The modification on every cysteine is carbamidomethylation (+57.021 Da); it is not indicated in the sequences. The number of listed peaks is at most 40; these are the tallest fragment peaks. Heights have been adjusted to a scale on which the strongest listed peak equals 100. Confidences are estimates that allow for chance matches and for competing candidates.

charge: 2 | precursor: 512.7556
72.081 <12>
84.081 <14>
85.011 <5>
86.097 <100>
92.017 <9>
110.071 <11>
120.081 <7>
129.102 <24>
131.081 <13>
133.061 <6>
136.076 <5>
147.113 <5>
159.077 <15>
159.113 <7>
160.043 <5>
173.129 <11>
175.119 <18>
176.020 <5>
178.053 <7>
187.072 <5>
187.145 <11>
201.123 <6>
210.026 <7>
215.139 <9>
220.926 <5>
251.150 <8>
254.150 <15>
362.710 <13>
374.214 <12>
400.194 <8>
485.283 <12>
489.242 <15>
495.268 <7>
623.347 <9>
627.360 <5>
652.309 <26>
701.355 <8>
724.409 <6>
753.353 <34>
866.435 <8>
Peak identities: y(1) +R 175.119, y(3) +QA 374.214, y(4) +D 489.242, y(5) +Y 652.309, y(6) +T 753.353, y(7) +L 866.435, b(2) +AS 159.077, b(3)-H2O 254.150, a(2) 131.081, SL-CO internal 173.129, LT-CO internal 187.145, SL internal 201.123, LT internal 215.139, imm. L/I 86.097, imm. Y 136.076
Candidate sequences:
#1 ASLTYDQAR (0.99)
Mods: none
Mass error: -1.8 ppm
Intensity explained: 59%
Backbone bonds with an ion: 6 of 8
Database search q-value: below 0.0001
Precursor neutral mass: 1023.497 Da

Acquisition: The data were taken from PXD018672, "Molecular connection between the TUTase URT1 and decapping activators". Sample: Arabidopsis thaliana. Proteins were proteolysed with trypsin.